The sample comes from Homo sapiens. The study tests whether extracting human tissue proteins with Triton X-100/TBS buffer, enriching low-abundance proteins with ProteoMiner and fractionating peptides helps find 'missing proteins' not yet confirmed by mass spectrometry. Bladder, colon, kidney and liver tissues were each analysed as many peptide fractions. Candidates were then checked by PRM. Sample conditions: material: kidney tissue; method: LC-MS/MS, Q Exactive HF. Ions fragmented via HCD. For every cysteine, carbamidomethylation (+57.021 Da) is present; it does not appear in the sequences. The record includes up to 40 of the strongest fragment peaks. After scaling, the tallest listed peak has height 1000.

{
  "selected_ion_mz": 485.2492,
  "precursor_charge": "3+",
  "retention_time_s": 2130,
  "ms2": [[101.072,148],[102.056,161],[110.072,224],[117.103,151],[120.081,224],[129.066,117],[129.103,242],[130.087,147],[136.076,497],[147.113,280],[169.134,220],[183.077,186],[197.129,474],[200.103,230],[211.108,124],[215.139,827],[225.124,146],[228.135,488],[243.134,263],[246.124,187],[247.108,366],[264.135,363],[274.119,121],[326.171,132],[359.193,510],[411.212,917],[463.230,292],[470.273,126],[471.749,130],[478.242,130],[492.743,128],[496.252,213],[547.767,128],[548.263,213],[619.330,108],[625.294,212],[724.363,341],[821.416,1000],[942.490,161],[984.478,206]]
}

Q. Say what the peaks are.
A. 147.11 -> y1; 359.19 -> y3; 496.25 -> y4; 625.29 -> y5; 724.36 -> y6; 821.42 -> y7; 411.21 -> y7^2+; 984.48 -> y8; 492.74 -> y8^2+; 243.13 -> b2; 129.10 -> y1-H2O; 130.09 -> y1-NH3; 478.24 -> y4-H2O; 547.77 -> y9-H2O^2+; 548.26 -> y9-NH3^2+; 225.12 -> b2-H2O; 102.06 -> a1; 215.14 -> a2; 169.13 -> internal-PV-CO; 197.13 -> internal-PV; 228.14 -> internal-VQ; 326.17 -> internal-PVE; 463.23 -> internal-PVEH; 101.07 -> imm(Q); 110.07 -> imm(H); 136.08 -> imm(Y)

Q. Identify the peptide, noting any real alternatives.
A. ELVQYPVEHPDK [0.99]